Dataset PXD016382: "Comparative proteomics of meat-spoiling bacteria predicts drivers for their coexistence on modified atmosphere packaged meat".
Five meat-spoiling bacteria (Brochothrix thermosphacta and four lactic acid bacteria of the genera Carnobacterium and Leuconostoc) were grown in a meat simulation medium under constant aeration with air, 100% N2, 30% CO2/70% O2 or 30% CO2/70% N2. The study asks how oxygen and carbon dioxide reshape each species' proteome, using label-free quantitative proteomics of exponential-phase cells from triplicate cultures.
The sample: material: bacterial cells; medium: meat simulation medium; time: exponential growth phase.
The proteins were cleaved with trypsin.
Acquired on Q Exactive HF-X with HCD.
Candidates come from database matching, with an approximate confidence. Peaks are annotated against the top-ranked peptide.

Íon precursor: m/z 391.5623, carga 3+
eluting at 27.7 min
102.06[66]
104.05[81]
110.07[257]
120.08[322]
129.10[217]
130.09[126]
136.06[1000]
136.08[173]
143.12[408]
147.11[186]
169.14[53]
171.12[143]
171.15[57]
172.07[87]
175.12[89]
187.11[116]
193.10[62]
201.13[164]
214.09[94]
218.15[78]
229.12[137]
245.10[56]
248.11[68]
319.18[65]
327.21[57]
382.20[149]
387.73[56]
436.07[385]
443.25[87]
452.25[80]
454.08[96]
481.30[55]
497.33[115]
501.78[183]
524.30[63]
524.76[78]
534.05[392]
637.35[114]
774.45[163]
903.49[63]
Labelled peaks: 147.11 (y1 +K), 218.15 (y2 +A), 774.45 (y7), 387.73 (y7^2+), 903.49 (y8 +E), 452.25 (y8^2+), 501.78 (y9^2+ +V), 171.12 (b2 +AV), 129.10 (y1-H2O), 130.09 (y1-NH3), 201.13 (y2-NH3), 443.25 (y8-H2O^2+), 143.12 (a2), 102.06 (immonium E)
Match: AVVEAEKEVAK
Conf.: near certain, 99%
Other possibilities: none close
Mods: none | Formula: C51H89N13O18 | Calculated mass: 1171.6449 Da | Mass error: +17.2 ppm | Intensity explained: 32% | Bond coverage: 5 of 10 | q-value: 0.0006 | Residues the ladder does not order: A1-V2, A5-V9